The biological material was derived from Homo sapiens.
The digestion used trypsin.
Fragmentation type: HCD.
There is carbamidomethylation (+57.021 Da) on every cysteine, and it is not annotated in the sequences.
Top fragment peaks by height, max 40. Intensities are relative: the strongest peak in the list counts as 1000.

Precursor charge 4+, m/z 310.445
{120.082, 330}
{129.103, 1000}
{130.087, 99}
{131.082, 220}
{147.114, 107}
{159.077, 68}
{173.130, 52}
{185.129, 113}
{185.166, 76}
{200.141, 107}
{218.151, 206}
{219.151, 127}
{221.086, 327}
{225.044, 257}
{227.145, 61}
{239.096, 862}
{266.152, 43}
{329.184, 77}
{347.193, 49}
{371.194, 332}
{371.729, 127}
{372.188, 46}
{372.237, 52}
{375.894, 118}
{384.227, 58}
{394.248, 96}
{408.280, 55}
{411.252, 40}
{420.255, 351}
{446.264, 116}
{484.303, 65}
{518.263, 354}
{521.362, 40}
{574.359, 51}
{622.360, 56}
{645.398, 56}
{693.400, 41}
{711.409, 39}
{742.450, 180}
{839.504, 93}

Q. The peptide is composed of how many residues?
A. 12 residues in total.

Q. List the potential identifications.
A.
* LSAKPPAKVEAK (prob. 0.99)

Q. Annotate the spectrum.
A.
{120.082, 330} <?>
{129.103, 1000} <y1-H2O>
{130.087, 99} <y1-NH3>
{131.082, 220} <?>
{147.114, 107} <y1>
{159.077, 68} <?>
{173.130, 52} <a2>
{185.129, 113} <?>
{185.166, 76} <?>
{200.141, 107} <y2-H2O>
{218.151, 206} <y2>
{219.151, 127} <?>
{221.086, 327} <?>
{225.044, 257} <?>
{227.145, 61} <?>
{239.096, 862} <?>
{266.152, 43} <int. PPA>
{329.184, 77} <y3-H2O>
{347.193, 49} <y3>
{371.194, 332} <?>
{371.729, 127} <y7^2+>
{372.188, 46} <?>
{372.237, 52} <?>
{375.894, 118} <y11^3+>
{384.227, 58} <int. SAKP>
{394.248, 96} <int. AKPP>
{408.280, 55} <?>
{411.252, 40} <y8-H2O^2+>
{420.255, 351} <y8^2+>
{446.264, 116} <y4>
{484.303, 65} <y9^2+>
{518.263, 354} <?>
{521.362, 40} <?>
{574.359, 51} <y5>
{622.360, 56} <int. PPAKVE>
{645.398, 56} <y6>
{693.400, 41} <?>
{711.409, 39} <?>
{742.450, 180} <y7>
{839.504, 93} <y8>